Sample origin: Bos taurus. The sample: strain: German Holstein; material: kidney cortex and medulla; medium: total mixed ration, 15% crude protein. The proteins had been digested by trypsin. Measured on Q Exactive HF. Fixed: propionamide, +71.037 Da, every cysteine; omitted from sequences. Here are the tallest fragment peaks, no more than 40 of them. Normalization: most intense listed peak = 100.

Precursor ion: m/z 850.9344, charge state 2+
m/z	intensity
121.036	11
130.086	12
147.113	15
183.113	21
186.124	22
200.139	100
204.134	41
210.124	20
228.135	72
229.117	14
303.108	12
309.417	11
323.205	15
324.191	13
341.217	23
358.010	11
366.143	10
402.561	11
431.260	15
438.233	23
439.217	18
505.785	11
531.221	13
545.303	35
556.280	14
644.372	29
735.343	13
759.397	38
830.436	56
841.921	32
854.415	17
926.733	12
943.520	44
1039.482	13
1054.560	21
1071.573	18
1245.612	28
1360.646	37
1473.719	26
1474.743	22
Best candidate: QVIDCQLADVNNIGK [99%]
Modifications: only the fixed ones; Elemental formula: C71H121N21O25S; Calculated mass: 1699.8563 Da; Matched intensity: 83%; Bonds covered: 12 of 14; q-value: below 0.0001; Precursor neutral mass: 1699.854 Da
Assigned peaks:
147.11 y1
204.13 y2
431.26 y4
545.30 y5
644.37 y6
759.40 y7
830.44 y8
943.52 y9
1071.57 y10
1245.61 y11
1360.65 y12
1473.72 y13
228.14 b2
341.22 b3
130.09 y1-NH3
186.12 y2-H2O
1054.56 y10-NH3
210.12 b2-H2O
323.21 b3-H2O
324.19 b3-NH3
438.23 b4-H2O
439.22 b4-NH3
854.42 b7-NH3
1039.48 b9-H2O
200.14 a2
841.92 p-H2O++
229.12 int ID
531.22 int IDCQ